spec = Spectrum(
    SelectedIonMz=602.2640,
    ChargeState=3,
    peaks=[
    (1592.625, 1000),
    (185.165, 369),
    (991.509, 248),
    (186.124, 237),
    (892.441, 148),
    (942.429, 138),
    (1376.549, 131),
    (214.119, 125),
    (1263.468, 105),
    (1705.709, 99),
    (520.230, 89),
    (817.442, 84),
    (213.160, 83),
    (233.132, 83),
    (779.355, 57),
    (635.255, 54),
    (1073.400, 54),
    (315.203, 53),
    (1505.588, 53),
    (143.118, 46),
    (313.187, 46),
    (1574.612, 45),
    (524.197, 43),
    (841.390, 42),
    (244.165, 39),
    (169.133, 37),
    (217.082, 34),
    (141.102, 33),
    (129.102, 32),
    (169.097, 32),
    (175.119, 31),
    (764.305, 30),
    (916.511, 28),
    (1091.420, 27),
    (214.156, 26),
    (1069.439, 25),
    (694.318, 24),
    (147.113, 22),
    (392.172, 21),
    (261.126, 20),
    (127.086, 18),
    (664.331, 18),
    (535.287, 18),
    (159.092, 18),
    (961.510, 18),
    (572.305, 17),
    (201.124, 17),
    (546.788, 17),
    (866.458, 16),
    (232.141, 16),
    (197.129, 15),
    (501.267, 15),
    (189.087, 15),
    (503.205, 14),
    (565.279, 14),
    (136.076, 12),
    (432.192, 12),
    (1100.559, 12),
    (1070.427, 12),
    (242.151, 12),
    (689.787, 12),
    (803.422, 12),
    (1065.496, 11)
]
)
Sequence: VISELGDSAFEDQC(cam)GR and a sodium ion in place of a proton (+21.982 Da), position not fixed by the fragments
ID confidence: good
Neutral mass: 1803.770 Da
Annotated peaks: 175.119: y1 | 185.165: a2 | 189.087: internal SE-CO | 201.124: internal IS | 213.160: b2 | 217.082: internal SE | 232.141: y2 | 392.172: y3 | 503.205: y4-NH3 | 520.230: y4 | 635.255: y5 | 764.305: y6 | 1069.439: y9 | 1263.468: y11 | 1376.549: y12 | 1505.588: y13 | 1574.612: y14-H2O | 1592.625: y14 | 1705.709: y15

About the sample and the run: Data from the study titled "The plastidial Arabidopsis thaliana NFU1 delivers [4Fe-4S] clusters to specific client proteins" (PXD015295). Taxon: Arabidopsis thaliana. Conditions of this sample: material: seedlings; time: 14 days; extract: anti-GFP co-immunoprecipitate. Proteins were proteolysed with trypsin. Note that the instrument was Q Exactive. Note that fragments of known charge are reported as if singly charged.